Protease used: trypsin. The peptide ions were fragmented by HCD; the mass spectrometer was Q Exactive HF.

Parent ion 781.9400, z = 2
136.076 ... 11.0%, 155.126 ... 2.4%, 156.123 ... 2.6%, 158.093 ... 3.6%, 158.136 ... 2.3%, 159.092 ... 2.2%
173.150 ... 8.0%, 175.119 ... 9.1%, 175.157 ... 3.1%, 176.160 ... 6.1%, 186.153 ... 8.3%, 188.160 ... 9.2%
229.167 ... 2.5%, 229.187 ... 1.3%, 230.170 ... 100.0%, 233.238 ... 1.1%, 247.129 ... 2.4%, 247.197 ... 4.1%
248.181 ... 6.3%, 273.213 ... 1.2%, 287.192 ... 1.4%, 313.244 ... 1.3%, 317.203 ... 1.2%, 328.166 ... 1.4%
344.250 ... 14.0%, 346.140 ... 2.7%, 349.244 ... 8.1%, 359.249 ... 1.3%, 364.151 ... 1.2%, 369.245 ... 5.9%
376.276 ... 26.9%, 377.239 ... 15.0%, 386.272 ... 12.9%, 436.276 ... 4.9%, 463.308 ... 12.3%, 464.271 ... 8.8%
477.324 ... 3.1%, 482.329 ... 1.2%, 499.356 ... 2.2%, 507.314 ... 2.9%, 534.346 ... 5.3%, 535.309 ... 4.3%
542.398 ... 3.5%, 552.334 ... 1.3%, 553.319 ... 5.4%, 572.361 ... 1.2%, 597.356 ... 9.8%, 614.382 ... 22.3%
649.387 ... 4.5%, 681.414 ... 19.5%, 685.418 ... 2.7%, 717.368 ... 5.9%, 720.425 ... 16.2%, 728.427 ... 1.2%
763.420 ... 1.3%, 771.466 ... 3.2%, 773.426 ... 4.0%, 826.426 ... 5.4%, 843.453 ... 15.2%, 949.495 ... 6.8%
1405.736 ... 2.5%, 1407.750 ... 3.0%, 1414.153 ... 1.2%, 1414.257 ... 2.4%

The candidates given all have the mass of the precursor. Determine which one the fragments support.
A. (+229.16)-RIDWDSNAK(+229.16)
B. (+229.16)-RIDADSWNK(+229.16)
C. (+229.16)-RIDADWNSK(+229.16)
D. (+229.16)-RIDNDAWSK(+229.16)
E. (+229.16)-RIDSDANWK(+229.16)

Answer: D ((+229.16)-RIDNDAWSK(+229.16)). A count of matched b and y ions gives 6 for A, 7 for B, 8 for C, 10 for D and 5 for E.

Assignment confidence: very high, 99%
Fragment matches: Imm-W (159.092), cleaved tag (230.170), y1-17 (359.249), y1 (376.276), b1 (386.272), y2 (463.308), b2-17 (482.329), b2 (499.356), b3-17 (597.356), b3 (614.382), y3 (649.387), y4 (720.425), b4 (728.427), prec-17^2+ (773.426), b5-17 (826.426), b5 (843.453), y6 (949.495)